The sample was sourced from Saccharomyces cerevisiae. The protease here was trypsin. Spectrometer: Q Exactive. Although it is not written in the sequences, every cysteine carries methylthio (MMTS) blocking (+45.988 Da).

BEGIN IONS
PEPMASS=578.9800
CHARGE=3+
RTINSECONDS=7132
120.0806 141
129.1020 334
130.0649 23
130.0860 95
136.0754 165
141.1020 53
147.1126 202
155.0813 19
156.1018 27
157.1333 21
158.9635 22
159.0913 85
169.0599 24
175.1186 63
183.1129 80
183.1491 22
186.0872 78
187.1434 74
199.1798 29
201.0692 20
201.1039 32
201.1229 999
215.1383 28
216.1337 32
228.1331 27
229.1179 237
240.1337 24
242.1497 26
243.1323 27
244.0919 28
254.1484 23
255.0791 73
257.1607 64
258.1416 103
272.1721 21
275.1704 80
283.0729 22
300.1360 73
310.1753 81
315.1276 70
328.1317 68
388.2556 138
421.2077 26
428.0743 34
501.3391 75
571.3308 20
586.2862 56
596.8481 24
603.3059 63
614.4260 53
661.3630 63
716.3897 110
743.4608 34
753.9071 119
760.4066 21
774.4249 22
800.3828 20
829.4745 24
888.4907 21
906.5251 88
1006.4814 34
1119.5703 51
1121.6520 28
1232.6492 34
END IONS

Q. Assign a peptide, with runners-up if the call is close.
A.
* DLANEASKYEIILQK (high, 99%)

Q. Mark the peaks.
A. 129.1020 (y1-H2O); 130.0860 (y1-NH3); 136.0754 (Y immonium); 147.1126 (y1); 186.0872 (internal AN); 201.1229 (a2); 215.1383 (internal EI-CO); 216.1337 (internal SK); 229.1179 (b2); 242.1497 (internal LQ); 243.1323 (internal EI); 244.0919 (internal NE); 257.1607 (y2-H2O); 258.1416 (y2-NH3); 275.1704 (y2); 315.1276 (internal ANE); 388.2556 (y3); 421.2077 (internal KYE); 501.3391 (y4); 596.8481 (y10²⁺); 614.4260 (y5); 661.3630 (y11²⁺); 743.4608 (y6); 753.9071 (y13²⁺); 906.5251 (y7); 1121.6520 (y9)

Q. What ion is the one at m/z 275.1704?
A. The m/z 275.1704 peak is y2, meaning the last 2 residues (QK), charge 1+.

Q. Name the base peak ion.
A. That peak, m/z 201.1229, is a2: the first 2 residues (DL), charge 1+, minus CO.

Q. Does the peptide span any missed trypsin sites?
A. Yes, 1; the enzyme did not cut after K8.